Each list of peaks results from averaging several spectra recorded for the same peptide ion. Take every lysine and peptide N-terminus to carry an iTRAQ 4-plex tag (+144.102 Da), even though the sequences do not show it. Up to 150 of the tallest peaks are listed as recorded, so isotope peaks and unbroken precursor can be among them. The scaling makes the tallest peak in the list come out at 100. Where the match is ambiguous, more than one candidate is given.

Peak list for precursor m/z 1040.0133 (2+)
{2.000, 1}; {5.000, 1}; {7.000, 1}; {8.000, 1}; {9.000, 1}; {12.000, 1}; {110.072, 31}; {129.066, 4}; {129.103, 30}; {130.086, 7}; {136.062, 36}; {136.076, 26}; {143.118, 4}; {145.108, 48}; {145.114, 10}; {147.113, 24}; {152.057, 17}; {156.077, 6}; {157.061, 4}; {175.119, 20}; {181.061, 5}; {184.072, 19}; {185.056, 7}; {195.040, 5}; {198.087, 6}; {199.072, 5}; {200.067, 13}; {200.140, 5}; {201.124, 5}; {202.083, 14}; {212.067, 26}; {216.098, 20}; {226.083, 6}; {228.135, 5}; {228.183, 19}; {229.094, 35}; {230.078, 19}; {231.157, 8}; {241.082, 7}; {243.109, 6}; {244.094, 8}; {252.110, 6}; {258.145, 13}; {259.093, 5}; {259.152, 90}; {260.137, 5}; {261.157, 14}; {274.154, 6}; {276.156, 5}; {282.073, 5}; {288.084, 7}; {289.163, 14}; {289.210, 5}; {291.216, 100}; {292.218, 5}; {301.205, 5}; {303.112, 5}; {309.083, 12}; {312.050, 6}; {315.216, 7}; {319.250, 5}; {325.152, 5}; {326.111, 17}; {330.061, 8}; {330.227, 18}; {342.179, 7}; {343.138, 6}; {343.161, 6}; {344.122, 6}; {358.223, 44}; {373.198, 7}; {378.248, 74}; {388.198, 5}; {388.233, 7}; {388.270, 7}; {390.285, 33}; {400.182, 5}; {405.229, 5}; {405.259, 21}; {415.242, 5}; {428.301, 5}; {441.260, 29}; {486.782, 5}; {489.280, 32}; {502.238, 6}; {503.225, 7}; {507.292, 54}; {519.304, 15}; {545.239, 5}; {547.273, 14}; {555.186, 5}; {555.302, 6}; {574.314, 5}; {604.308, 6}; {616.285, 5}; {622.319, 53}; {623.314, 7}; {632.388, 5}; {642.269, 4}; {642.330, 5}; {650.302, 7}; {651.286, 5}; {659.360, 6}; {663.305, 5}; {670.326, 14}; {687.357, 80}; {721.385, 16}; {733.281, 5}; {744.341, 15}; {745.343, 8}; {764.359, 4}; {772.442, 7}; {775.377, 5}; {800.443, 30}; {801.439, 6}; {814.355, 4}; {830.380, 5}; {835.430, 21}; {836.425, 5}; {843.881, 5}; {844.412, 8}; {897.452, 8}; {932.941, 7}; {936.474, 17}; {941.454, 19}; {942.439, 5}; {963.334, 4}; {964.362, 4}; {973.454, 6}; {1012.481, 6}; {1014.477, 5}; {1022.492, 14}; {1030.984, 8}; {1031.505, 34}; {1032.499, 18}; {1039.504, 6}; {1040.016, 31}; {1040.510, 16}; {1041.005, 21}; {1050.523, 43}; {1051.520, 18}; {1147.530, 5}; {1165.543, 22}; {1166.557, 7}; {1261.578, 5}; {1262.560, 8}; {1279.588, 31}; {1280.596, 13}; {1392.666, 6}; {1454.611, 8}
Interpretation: NVTNNINDNTNVDESK (prob. 0.99)
Molecular formula: C78[13C]6H139N25[15N]2O34 | Calculated mass: 2078.0120 Da | Matched intensity: 58%
What each peak is:
ion	m/z
whole tag	145.108
internal TN-H2O	198.087
internal NI-CO	200.140
internal VT	201.124
internal ND-CO	202.083
internal TN	216.098
internal NI	228.135
internal NN	229.094
internal ND	230.078
a1	231.157
b1	259.152
y1	291.216
y1 isotope	292.218
a2	330.227
internal NNI	342.179
internal IND	343.161
internal NDN	344.122
b2	358.223
y2	378.248
b3-H2O	441.260
y3-H2O	489.280
y3	507.292
b4-H2O	555.302
y4-H2O	604.308
y4	622.319
y4 isotope	623.314
a5	659.360
b5-NH3	670.326
b5	687.357
y5	721.385
a6	772.442
b6	800.443
b6 isotope	801.439
y6	835.430
y6 isotope	836.425
b7-NH3	897.452
y7	936.474
b8-NH3	1012.481
parent-NH3 2+	1031.505
parent 2+	1040.016
parent 2+ isotope	1040.510
parent 2+ 2nd isotope	1041.005
y8	1050.523
y8 isotope	1051.520
y9-H2O	1147.530
y9	1165.543
y9 isotope	1166.557
y10-H2O	1261.578
y10-NH3	1262.560
y10	1279.588
y10 isotope	1280.596
y11	1392.666

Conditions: Sample source (organism): Plasmodium falciparum. Fragmented by HCD.